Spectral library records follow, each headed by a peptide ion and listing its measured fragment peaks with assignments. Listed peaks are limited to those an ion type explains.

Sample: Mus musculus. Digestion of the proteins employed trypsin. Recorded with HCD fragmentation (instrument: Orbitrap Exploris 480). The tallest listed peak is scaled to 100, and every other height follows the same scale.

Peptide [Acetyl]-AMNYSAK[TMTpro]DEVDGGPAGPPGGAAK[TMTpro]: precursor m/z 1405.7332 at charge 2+
226.120=3% (GPA internal)
245.097=4% (b2)
246.092=5% (MN internal)
305.216=13% (whole tag)
309.158=2% (GPPG internal)
331.146=2% (a3)
359.141=7% (b3)
380.195=3% (PPGGA internal)
451.233=4% (PPGGAA internal)
451.323=36% (y1)
494.209=2% (a4)
522.204=4% (b4)
522.361=26% (y2)
548.342=3% (K[TMTpro]D internal)
591.228=2% (b5-H2O)
593.399=11% (y3)
650.420=16% (y4)
706.412=2% (SAK[TMTpro]D internal)
707.443=13% (y5)
804.496=37% (y6)
901.549=100% (y7)
958.571=50% (y8)
1029.613=6% (y9)
1066.095=3% (y17++)
1084.585=7% (a7)
1101.614=2% (y18++)
1112.580=17% (b7)
1126.663=25% (y10)
1145.127=2% (y19++)
1183.685=11% (y11)
1227.607=26% (b8)
1240.706=27% (y12)
1328.654=6% (a9)
1355.734=9% (y13)
1356.654=19% (b9)
1397.216=2% (precursor-NH3++)
1427.731=4% (a10)
1454.805=3% (y14)
1455.719=15% (b10)
1552.753=2% (b11-H2O)
1553.730=4% (b11-NH3)
1570.750=27% (b11)
1583.849=4% (y15)
1627.775=7% (b12)
1656.800=3% (a13)
1666.786=3% (b13-H2O)
1684.792=14% (b13)
1698.878=2% (y16)
1781.853=3% (b14)
1824.892=4% (a15)
1834.877=2% (b15-H2O)
1835.869=3% (b15-NH3)
1852.891=7% (b15)
1892.896=3% (b16-NH3)
1909.903=9% (b16)
ID confidence: 99%

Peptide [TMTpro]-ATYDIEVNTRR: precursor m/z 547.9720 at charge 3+
136.077=48% (immonium Y)
158.093=10% (y1-NH3)
175.120=100% (y1)
201.125=10% (DI-CO internal)
214.121=6% (VN internal)
229.120=4% (DI internal)
243.136=6% (IE internal)
279.100=4% (YD internal)
305.216=26% (whole tag)
323.195=22% (y5++)
372.202=5% (NTR internal)
376.253=21% (b1)
380.147=13% (TYD internal)
387.717=5% (y6++)
414.260=5% (y3-H2O)
444.260=78% (y7++)
477.302=34% (b2)
529.288=26% (y4-NH3)
541.968=6% (precursor-H2O+++)
546.313=10% (y4)
628.356=33% (y5-NH3)
633.827=9% (y10++)
640.367=15% (b3)
645.384=12% (y5)
755.396=85% (b4)
757.398=36% (y6-NH3)
868.481=10% (b5)
870.486=23% (y7-NH3)
887.512=15% (y7)
985.515=18% (y8-NH3)
997.524=6% (b6)
1148.577=11% (y9-NH3)
1249.626=11% (y10-NH3)
1250.629=13% (y10-NH3 13C)
ID confidence: 99%